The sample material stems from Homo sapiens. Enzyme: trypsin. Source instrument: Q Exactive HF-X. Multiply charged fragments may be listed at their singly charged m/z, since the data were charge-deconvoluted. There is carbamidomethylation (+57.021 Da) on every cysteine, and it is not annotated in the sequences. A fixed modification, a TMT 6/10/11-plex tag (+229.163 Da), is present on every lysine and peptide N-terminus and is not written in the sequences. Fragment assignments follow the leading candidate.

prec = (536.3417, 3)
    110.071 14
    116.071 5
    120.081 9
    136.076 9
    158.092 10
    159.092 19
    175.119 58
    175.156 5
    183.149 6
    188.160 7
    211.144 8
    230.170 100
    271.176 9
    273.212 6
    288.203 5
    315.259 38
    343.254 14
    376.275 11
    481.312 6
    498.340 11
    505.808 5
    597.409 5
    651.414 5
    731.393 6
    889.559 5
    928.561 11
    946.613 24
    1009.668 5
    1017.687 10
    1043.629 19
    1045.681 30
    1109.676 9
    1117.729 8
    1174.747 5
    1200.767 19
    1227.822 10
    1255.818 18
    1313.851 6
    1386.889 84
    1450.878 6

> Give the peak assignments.
m/z 230.170: intact tag
m/z 175.119: y1
m/z 315.259: a1
m/z 1045.681: b5-CH4SO
m/z 946.613: b4-CH4SO
m/z 1200.767: y8-CH4SO
m/z 1255.818: b7-CH4SO
m/z 343.254: b1
m/z 498.340: y4
m/z 158.092: y1-NH3
m/z 1109.676: b5
m/z 271.176: y2-NH3
m/z 136.076: imm. Y
m/z 1117.729: y7
m/z 481.312: y4-NH3
m/z 288.203: y2
m/z 505.808: b4++
m/z 597.409: y5

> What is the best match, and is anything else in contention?
IM[Oxidation]YKVPLIR
How sure: 0.99
Other contenders: none